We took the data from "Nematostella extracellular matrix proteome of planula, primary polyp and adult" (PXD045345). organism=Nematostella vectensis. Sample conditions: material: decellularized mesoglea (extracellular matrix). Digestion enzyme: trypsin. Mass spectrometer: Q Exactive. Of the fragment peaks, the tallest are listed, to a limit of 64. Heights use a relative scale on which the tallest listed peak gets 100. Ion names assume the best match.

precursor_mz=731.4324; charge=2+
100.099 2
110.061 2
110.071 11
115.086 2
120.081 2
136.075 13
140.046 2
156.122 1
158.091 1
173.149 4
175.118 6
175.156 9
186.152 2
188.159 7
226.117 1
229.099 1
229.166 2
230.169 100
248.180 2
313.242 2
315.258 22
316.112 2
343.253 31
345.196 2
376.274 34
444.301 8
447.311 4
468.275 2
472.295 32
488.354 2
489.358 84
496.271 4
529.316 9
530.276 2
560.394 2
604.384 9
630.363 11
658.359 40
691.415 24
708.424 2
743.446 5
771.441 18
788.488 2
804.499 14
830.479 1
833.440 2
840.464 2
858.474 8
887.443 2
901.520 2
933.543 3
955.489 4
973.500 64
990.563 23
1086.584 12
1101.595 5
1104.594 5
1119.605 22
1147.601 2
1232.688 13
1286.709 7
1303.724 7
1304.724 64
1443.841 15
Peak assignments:
376.274	y1 +K(+229.16)
489.358	y2 +L
604.384	y3 +D
691.415	y4 +S
804.499	y5 +I
933.543	y6 +E
990.563	y7 +G
1119.605	y8 +E
343.253	b1 +(+229.16)-L
472.295	b2 +E
529.316	b3 +G
658.359	b4 +E
771.441	b5 +I
858.474	b6 +S
973.500	b7 +D
1086.584	b8 +L
1101.595	y8-H2O
840.464	b6-H2O
955.489	b7-H2O
315.258	a1
444.301	a2
630.363	a4
743.446	a5
830.479	a6
316.112	int. EGE
230.169	tag ion
Likeliest peptide: (+229.16)-LEGEISDLK(+229.16) 0.99
Monoisotopic mass: 1460.8492 Da; Mass error: +0.7 ppm; Explained intensity: 74%; Backbone bonds with an ion: 8 of 8; Protein: Myosin motor domain-containing protein (NEMVEDRAFT_v1g60683, A7RUF8); Protein positions: 225-233; Organism: Nematostella vectensis; Order not fixed by the main ion series: none